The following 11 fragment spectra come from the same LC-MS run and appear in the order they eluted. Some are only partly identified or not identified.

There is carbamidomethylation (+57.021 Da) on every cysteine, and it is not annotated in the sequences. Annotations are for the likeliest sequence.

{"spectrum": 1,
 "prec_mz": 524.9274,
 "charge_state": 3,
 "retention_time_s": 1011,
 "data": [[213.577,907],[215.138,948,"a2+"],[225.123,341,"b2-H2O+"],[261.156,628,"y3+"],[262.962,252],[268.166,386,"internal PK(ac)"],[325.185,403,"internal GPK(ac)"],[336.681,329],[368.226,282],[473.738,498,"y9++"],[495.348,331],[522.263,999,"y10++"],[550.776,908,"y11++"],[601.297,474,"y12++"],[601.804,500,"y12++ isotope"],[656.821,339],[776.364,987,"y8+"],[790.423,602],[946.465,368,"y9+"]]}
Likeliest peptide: ELETGPK(ac)ASHGYGGK (high, 90%)

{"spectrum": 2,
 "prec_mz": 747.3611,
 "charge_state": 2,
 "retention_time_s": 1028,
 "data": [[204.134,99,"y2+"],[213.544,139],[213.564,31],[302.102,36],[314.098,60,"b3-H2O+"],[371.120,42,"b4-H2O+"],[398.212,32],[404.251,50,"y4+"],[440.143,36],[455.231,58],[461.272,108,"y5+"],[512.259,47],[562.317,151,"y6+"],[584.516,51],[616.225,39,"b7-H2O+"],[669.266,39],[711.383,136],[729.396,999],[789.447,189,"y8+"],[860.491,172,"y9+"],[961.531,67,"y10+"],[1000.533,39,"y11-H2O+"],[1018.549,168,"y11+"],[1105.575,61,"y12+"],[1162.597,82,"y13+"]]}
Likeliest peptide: DSEGSGTAGK(ac)TGSLGK (very high, 99%)

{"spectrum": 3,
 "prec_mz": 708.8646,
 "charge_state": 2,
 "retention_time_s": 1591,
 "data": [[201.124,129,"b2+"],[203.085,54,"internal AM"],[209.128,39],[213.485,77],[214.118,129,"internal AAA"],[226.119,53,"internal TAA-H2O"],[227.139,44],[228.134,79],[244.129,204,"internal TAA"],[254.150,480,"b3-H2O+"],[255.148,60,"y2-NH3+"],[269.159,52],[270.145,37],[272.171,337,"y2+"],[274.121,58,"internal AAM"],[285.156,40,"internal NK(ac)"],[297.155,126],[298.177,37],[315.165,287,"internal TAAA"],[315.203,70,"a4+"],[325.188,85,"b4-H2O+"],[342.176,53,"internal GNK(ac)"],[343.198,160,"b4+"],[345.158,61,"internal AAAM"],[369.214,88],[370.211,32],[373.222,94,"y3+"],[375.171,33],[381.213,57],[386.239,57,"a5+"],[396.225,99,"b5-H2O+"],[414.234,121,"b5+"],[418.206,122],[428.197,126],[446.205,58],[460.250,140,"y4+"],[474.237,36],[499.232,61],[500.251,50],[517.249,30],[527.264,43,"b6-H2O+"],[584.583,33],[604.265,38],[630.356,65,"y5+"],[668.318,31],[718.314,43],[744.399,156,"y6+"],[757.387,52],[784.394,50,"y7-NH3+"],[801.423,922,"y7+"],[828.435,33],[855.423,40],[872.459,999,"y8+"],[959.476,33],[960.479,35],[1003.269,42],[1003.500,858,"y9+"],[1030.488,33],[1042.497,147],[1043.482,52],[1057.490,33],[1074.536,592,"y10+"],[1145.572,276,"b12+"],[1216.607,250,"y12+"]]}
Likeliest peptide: VTAAAMAGNK(ac)STPR (very high, 99%)

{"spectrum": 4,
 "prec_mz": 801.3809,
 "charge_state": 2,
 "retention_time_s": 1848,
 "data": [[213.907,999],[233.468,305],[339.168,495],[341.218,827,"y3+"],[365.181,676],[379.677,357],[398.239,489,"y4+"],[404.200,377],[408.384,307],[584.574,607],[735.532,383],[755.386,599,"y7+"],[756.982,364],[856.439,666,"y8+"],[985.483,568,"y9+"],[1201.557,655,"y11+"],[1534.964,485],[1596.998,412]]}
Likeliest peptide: ETK(ac)SEETLDEGPPK (high, 90%)

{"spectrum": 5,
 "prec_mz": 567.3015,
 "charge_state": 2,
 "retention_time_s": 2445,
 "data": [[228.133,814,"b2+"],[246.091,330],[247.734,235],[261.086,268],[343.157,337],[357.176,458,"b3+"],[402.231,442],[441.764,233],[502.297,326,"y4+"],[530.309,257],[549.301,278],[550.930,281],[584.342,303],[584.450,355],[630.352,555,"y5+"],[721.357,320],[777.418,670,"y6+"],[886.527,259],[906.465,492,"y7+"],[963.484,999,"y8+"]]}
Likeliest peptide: K(ac)GEFQEVVR (very high, 99%)

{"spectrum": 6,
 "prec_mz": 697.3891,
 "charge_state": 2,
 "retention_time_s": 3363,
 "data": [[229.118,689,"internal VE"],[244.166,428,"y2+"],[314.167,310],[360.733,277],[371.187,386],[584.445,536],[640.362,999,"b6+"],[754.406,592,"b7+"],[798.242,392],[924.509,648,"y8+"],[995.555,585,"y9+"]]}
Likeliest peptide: VAVEAK(ac)NPADLPK (high, 90%)

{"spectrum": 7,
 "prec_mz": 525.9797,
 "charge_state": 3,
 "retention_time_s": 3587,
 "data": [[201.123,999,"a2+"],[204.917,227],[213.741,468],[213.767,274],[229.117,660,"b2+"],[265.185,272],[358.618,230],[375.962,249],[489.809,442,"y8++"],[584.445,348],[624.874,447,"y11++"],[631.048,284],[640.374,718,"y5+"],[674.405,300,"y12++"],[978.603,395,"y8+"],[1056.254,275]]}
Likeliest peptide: DLVAQAPLKPK(ac)TPR (high, 90%)

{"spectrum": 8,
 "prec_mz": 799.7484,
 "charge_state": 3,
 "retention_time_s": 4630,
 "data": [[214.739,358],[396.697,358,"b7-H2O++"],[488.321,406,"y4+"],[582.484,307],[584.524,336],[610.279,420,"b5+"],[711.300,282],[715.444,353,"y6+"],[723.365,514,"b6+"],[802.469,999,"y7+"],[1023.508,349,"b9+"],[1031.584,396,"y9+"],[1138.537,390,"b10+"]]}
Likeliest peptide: HELTEISNVDVETQSGK(ac)TVIR (high, 90%)

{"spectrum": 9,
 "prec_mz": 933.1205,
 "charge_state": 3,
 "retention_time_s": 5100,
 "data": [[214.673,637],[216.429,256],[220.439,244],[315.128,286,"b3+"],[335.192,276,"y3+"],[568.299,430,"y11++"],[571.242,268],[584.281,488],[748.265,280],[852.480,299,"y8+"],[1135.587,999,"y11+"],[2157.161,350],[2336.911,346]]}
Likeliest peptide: QGEVSK(ac)AASADSTTEGTPADGFTVLSTK (low, 60%); else something unlisted (low, 40%)

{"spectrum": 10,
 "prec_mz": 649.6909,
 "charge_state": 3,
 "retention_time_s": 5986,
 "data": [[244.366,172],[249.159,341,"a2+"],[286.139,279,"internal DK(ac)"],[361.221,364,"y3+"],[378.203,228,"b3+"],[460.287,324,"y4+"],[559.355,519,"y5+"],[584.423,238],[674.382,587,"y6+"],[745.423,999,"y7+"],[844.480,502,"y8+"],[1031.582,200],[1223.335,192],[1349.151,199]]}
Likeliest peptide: LYTLQDK(ac)AQVADVVVSR (high, 90%)

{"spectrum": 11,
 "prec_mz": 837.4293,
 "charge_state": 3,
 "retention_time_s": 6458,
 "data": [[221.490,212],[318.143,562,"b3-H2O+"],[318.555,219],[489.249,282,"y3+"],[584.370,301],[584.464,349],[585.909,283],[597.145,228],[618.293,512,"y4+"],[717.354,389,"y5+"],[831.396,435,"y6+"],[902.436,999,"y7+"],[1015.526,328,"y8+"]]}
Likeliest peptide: ATYIGPSTVFGSSGK(ac)LANVEQWR (high, 90%)

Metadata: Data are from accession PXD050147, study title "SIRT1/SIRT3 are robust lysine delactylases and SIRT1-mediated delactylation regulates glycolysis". Sampled organism(s): Homo sapiens. The sample: strain: HepG2; material: cells; health: hepatoblastoma; genotype: wild type; extract: lysine acetylation peptide enrichment (pan anti-Kac). The sample was digested using trypsin. The instrument was Q Exactive HF, and the fragmentation method was HCD.